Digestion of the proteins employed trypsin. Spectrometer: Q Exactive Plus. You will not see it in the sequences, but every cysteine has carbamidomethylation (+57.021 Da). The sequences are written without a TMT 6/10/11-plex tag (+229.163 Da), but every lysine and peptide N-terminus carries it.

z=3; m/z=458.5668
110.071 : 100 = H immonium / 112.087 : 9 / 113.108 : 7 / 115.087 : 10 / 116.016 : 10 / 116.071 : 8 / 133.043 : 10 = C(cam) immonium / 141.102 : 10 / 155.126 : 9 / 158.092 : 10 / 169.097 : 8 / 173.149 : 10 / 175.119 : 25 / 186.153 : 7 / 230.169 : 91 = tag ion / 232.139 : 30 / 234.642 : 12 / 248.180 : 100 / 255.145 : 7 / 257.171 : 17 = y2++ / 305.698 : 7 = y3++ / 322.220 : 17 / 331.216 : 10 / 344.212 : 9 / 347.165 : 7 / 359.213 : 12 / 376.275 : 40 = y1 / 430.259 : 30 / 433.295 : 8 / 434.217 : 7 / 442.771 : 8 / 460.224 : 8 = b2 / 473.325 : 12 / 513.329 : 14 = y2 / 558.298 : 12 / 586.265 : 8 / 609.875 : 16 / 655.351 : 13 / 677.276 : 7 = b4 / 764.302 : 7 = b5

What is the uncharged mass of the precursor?
By the relation M = (m/z − 1.00728) × 3, M is 1372.679 Da.

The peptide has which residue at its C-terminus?
Lysine, i.e. K.

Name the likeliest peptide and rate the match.
DDGCSPHK - secure